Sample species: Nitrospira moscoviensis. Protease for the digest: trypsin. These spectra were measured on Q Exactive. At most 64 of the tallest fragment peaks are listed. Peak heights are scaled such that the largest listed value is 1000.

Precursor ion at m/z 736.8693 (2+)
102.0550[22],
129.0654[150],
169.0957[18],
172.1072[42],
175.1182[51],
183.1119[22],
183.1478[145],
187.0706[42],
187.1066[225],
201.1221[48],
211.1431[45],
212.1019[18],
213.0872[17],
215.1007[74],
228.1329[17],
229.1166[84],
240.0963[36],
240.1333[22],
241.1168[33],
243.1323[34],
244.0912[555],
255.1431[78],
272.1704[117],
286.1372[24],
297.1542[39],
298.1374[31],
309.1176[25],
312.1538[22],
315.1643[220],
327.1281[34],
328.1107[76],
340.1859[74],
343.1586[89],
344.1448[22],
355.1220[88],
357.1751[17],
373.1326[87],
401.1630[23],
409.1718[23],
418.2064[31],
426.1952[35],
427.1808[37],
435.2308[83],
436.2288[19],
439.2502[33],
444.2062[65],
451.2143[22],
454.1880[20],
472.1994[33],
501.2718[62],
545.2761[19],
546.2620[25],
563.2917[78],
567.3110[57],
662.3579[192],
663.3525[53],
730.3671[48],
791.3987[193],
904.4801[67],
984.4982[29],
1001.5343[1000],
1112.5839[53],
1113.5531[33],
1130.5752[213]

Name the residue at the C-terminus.
Arginine, i.e. R.

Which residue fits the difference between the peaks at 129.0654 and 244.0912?
The residue mass of aspartate (D) is 115.0269, which matches the gap of 115.0258.

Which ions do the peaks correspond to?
{"immonium E": 102.0550, "b(2)": 129.0654, "y(1)": 175.1182, "int(PI-CO)": 183.1478, "int(AD)": 187.0706, "int(DV-CO)": 187.1066, "int(VE-CO)": 201.1221, "int(PI)": 211.1431, "int(DV)": 215.1007, "int(VQ)": 228.1329, "int(VE)": 229.1166, "int(IE)": 243.1323, "b(3)": 244.0912, "y(2)-NH3": 255.1431, "y(2)": 272.1704, "int(ADV)": 286.1372, "a(4)": 315.1643, "int(EPI)": 340.1859, "b(4)": 343.1586, "int(DVE)": 344.1448, "int(EVQ)": 357.1751, "y(3)-NH3": 418.2064, "y(3)": 435.2308, "int(VEPI)": 439.2502, "a(5)": 444.2062, "b(5)-H2O": 454.1880, "b(5)": 472.1994, "y(8)++": 501.2718, "y(4)-H2O": 545.2761, "y(4)-NH3": 546.2620, "y(4)": 563.2917, "int(PIEVQ)": 567.3110, "y(5)": 662.3579, "int(PIEVQY)": 730.3671, "y(6)": 791.3987, "y(7)": 904.4801, "y(8)-NH3": 984.4982, "y(8)": 1001.5343, "y(9)-NH3": 1113.5531, "y(9)": 1130.5752}

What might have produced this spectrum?
- GADVEPIEVQYPR | confident

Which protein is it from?
phenylalanine--tRNA ligase (pheT, A0A0K2G731), residues 263 to 275.